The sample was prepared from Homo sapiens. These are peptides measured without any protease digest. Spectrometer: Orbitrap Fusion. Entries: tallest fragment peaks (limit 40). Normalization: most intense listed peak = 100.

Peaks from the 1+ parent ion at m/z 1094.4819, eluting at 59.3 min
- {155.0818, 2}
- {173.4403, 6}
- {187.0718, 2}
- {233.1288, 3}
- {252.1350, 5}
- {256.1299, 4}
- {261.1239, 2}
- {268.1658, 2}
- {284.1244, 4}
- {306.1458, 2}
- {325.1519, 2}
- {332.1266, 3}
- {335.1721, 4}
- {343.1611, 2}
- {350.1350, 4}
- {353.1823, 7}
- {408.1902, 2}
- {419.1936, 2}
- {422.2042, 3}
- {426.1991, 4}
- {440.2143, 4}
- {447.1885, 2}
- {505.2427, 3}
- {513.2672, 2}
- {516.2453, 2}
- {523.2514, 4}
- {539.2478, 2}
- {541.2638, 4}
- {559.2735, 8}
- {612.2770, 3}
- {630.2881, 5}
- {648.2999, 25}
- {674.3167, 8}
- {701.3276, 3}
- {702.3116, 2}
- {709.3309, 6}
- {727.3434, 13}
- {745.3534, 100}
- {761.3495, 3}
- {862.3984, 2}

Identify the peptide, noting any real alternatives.
GEYPPGTSTW (prob. 0.99)

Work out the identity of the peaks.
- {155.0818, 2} int. PG
- {173.4403, 6} ?
- {187.0718, 2} b2
- {233.1288, 3} int. YP-CO
- {252.1350, 5} int. PPG
- {256.1299, 4} int. PGT
- {261.1239, 2} int. YP
- {268.1658, 2} ?
- {284.1244, 4} ?
- {306.1458, 2} y2
- {325.1519, 2} ?
- {332.1266, 3} ?
- {335.1721, 4} ?
- {343.1611, 2} int. PGTS
- {350.1350, 4} b3
- {353.1823, 7} int. PPGT
- {408.1902, 2} ?
- {419.1936, 2} a4
- {422.2042, 3} ?
- {426.1991, 4} ?
- {440.2143, 4} int. PPGTS
- {447.1885, 2} b4
- {505.2427, 3} ?
- {513.2672, 2} ?
- {516.2453, 2} ?
- {523.2514, 4} ?
- {539.2478, 2} ?
- {541.2638, 4} int. PPGTST
- {559.2735, 8} ?
- {612.2770, 3} ?
- {630.2881, 5} y6-H2O
- {648.2999, 25} y6
- {674.3167, 8} a7
- {701.3276, 3} ?
- {702.3116, 2} b7
- {709.3309, 6} ?
- {727.3434, 13} y7-H2O
- {745.3534, 100} y7
- {761.3495, 3} ?
- {862.3984, 2} ?

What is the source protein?
CCR4-NOT transcription complex subunit 7 (CNOT7, Q9UIV1), residues 86 to 95.

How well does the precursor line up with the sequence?
The mass error is +2.7 ppm, as the calculated m/z is 1094.4789.

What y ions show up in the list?
y2, y6 and y7.